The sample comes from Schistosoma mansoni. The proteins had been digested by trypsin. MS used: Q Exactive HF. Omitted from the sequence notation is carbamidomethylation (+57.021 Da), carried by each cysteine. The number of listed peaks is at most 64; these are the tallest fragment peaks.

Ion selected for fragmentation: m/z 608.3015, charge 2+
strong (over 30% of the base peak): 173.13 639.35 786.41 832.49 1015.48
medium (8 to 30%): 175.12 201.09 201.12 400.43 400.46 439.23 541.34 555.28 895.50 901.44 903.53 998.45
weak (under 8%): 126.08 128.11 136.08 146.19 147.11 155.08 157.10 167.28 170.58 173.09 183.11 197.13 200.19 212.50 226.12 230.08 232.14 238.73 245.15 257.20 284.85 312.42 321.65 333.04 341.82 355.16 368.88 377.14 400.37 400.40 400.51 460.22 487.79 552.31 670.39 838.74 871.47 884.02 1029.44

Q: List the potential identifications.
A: SLNDFSIYTR (confidence 99%)

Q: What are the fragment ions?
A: [(136.08, "imm. Y"), (173.13, "a2"), (175.12, "y1"), (183.11, "b2-H2O"), (201.12, "b2"), (230.08, "int(ND)"), (377.14, "int(NDF)"), (439.23, "y3"), (552.31, "y4"), (639.35, "y5"), (786.41, "y6"), (901.44, "y7"), (998.45, "y8-NH3"), (1015.48, "y8")]

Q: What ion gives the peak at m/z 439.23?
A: That peak, m/z 439.23, is y3: the last 3 residues (YTR), charge 1+.

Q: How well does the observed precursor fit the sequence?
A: Calculation gives m/z 608.3039, hence an error of -3.9 ppm.

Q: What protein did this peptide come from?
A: Filamin (A0A5K4E8T7), residues 2227 to 2236; it is shared, with other genes numbering 4.